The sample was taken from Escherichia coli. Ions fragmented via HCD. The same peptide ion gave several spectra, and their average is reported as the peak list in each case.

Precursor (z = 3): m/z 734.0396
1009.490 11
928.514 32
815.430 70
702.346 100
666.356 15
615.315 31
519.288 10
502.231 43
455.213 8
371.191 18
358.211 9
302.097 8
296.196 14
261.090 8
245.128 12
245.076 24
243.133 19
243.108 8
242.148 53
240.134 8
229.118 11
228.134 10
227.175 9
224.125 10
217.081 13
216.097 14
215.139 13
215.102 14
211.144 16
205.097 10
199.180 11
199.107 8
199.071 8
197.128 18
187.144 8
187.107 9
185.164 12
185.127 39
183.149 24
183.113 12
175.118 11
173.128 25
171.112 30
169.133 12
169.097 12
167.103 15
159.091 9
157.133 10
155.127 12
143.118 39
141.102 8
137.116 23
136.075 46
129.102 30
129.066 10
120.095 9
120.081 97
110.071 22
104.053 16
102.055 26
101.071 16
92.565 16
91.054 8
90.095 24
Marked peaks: y_1 +R[Label:13C(6)15N(4)] at 185.127, y_2 +G at 242.148, y_3 +E at 371.191, y_4 +M at 502.231, y_5 +L at 615.315, y_6 +S at 702.346, y_7 +L at 815.430, y_8 +I at 928.514, b_2 +GL at 171.112, y_4-NH3++ at 243.108, a_2 at 143.118, imm. E at 102.055, imm. M at 104.053
Likeliest peptide: GLVDEINTSDEVILSLMEGR[Label:13C(6)15N(4)]
How sure: 0.90
Modifications: a heavy SILAC label on R20 | Formula: C86[13C]6H156N20[15N]4O35S | Calculated mass: 2199.0968 Da | Share of listed intensity explained: 39%